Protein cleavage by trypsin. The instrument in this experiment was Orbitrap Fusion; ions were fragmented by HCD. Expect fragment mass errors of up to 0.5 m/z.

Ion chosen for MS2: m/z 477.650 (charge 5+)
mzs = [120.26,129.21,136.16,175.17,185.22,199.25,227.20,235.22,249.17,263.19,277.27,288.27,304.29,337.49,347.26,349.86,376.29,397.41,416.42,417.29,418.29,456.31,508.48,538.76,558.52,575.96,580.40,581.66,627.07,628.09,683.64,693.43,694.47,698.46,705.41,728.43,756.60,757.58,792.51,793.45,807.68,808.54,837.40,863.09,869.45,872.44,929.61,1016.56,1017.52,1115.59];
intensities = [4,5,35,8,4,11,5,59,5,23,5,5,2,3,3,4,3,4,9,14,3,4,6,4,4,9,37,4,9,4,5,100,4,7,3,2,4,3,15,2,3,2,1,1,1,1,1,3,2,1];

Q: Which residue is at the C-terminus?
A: K = lysine.

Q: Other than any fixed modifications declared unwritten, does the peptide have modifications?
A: No, none to report.

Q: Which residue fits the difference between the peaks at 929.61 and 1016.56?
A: Spacing 86.95 -> serine (S), residue mass 87.03.

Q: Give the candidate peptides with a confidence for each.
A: LLEQSAETFLHVSHSSSDIRK
Estimated confidence: confident, 99%
Runners-up: none close

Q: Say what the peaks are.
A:
imm(F) 120.26
y1-18 129.21
a2 199.25
b2 227.20
y3 416.42
y15-18^3 575.96
y11^2 627.07
y12^2 683.64
y6 705.41
b13^2 728.43
y7 792.51
y7 iso1 793.45
y14^2 807.68
b8 872.44
y8 929.61
y9 1016.56
y9 iso1 1017.52

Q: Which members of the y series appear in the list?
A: y3, y6, y7, y8, y9, y11, y12 and y14.

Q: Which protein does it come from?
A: Protein FAM110B (Fam110b, Q8C739), residues 184 to 204.

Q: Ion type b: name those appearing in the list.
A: b2, b8 and b13.

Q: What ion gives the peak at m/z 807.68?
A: The identity of the m/z 807.68 peak is y14^2: the last 14 residues (TFLHVSHSSSDIRK), charge 2+.